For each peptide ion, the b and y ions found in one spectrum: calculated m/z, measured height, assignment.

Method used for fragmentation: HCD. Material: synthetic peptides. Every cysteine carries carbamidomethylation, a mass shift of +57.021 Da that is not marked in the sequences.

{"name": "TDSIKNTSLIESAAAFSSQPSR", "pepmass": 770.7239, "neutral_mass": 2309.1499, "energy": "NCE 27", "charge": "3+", "mz_values": [175.119, 359.204, 480.753, 487.262, 537.295, 574.294, 601.817, 645.333, 661.326, 716.370, 760.384, 808.395, 847.416, 879.432, 950.469, 960.500, 1021.506, 1073.584, 1108.538, 1202.626, 1237.581], "intensity_values": [160, 408, 63, 139, 177, 360, 185, 152, 598, 233, 97, 999, 95, 667, 607, 523, 152, 286, 161, 70, 151], "ion": ["y1", "y3", "b9 2+", "y4", "b10 2+", "y5", "b11 2+", "b12 2+", "y6", "b14 2+", "b7", "y7", "b8", "y8", "y9", "b9", "y10", "b10", "y11", "b11", "y12"]}

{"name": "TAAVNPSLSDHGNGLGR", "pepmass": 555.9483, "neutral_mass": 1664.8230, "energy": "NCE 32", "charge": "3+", "mz_values": [173.092, 175.119, 244.129, 343.198, 457.241, 513.260, 547.267, 573.310, 605.302, 662.324, 710.369, 825.396, 912.428, 1209.597], "intensity_values": [542, 430, 480, 130, 170, 186, 138, 117, 999, 360, 201, 188, 186, 83], "ion": ["b2", "y1", "b3", "b4", "b5", "y10 2+", "b11 2+", "y6", "y12 2+", "y13 2+", "y7", "y8", "y9", "y12"]}

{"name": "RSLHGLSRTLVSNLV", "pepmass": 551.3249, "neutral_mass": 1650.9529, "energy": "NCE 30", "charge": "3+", "mz_values": [118.086, 231.170, 247.645, 276.156, 332.698, 357.224, 376.214, 454.265, 494.283, 504.789, 551.305, 561.331, 610.865, 654.381, 711.402, 745.445, 767.944], "intensity_values": [70, 48, 15, 14, 10, 9, 3, 8, 10, 5, 150, 41, 97, 124, 999, 8, 172], "ion": ["y1", "y2", "b4 2+", "b5 2+", "b6 2+", "b3", "b7 2+", "b8 2+", "b4", "b9 2+", "b5", "b10 2+", "b11 2+", "b12 2+", "b13 2+", "y7", "b14 2+"]}

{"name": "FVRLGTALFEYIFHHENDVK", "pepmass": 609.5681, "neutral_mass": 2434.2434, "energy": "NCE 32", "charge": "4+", "mz_values": [147.113, 202.126, 246.181, 371.180, 373.221, 403.245, 439.709, 475.251, 513.244, 569.786, 573.351, 651.317, 674.398, 715.839, 741.353, 745.436, 779.427, 789.373, 845.915, 858.520, 878.411, 1005.588, 1025.480], "intensity_values": [353, 21, 496, 22, 33, 27, 82, 38, 157, 210, 66, 610, 208, 522, 240, 999, 48, 743, 44, 600, 173, 100, 199], "ion": ["y1", "b3 2+", "y2", "y6 2+", "b7 2+", "b3", "y7 2+", "y4", "y8 2+", "y9 2+", "b5", "y10 2+", "b6", "y11 2+", "y6", "b7", "b13 2+", "y12 2+", "y13 2+", "b8", "y7", "b9", "y8"]}

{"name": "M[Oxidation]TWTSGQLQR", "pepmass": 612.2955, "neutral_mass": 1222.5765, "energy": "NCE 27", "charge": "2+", "mz_values": [175.119, 249.090, 303.178, 395.214, 416.262, 435.170, 488.254, 536.217, 544.320, 601.342, 623.249, 688.374, 789.421, 808.329, 921.413, 975.501, 1049.472, 1076.548], "intensity_values": [121, 439, 84, 6, 88, 211, 72, 51, 52, 442, 8, 649, 999, 9, 6, 726, 7, 138], "ion": ["y1", "b2", "y2", "y7 2+", "y3", "b3", "y8 2+", "b4", "y4", "y5", "b5", "y6", "y7", "b7", "b8", "y8", "b9", "y9"]}

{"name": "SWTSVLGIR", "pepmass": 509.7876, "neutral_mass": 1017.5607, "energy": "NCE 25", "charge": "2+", "mz_values": [175.119, 274.119, 288.203, 345.224, 375.166, 458.309, 466.272, 557.377, 644.409, 745.457], "intensity_values": [39, 571, 15, 163, 72, 204, 30, 79, 324, 999], "ion": ["y1", "b2", "y2", "y3", "b3", "y4", "y8 2+", "y5", "y6", "y7"]}

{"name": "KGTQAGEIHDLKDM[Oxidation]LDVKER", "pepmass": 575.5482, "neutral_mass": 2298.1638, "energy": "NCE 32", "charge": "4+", "mz_values": [175.119, 186.124, 216.632, 266.166, 287.171, 304.162, 323.680, 415.230, 421.564, 432.257, 453.739, 461.741, 465.241, 486.267, 505.593, 514.252, 519.254, 531.325, 543.287, 543.289, 551.947, 575.796, 586.301, 590.289, 605.309, 623.312, 628.988, 631.842, 639.844, 646.352, 666.010, 671.674, 672.331, 689.356, 697.357, 705.356, 724.364, 757.885, 759.436, 785.415, 814.427, 884.930, 907.459, 942.978, 1021.498, 1150.585], "intensity_values": [113, 22, 6, 114, 7, 31, 15, 8, 5, 68, 24, 36, 6, 11, 113, 14, 63, 78, 141, 141, 12, 999, 7, 36, 24, 16, 18, 65, 13, 95, 41, 10, 87, 107, 36, 31, 72, 52, 27, 61, 19, 15, 26, 32, 14, 8], "ion": ["y1", "b2", "y3 2+", "y4 2+", "b3", "y2", "y5 2+", "b4", "y10 3+", "y3", "y7 2+", "b9 2+", "b13 3+", "b5", "y12 3+", "b14 3+", "b10 2+", "y4", "y13 3+", "b6", "b15 3+", "b11 2+", "y14 3+", "b16 3+", "y15 3+", "b17 3+", "y16 3+", "y10 2+", "b12 2+", "y5", "b18 3+", "y17 3+", "b7", "y11 2+", "b13 2+", "y18 3+", "y19 3+", "y12 2+", "y6", "b8", "y13 2+", "b16 2+", "y15 2+", "y16 2+", "y8", "b11"]}

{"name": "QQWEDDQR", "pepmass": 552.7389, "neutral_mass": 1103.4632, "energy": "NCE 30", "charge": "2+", "mz_values": [175.119, 257.124, 303.178, 418.204, 424.680, 443.204, 533.231, 662.274, 848.353, 976.412], "intensity_values": [122, 128, 999, 193, 89, 18, 480, 548, 839, 30], "ion": ["y1", "b2", "y2", "y3", "y6 2+", "b3", "y4", "y5", "y6", "y7"]}

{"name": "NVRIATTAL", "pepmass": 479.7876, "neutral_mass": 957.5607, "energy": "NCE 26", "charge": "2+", "mz_values": [132.102, 203.139, 214.119, 277.674, 304.187, 328.198, 370.220, 378.722, 405.234, 414.240, 483.304, 554.341, 655.389, 745.457, 756.436, 827.473], "intensity_values": [547, 422, 39, 24, 54, 26, 153, 69, 230, 56, 35, 208, 249, 120, 797, 999], "ion": ["y1", "y2", "b2", "b5 2+", "y3", "b6 2+", "b3", "b7 2+", "y4", "b8 2+", "b4", "b5", "b6", "y7", "b7", "b8"]}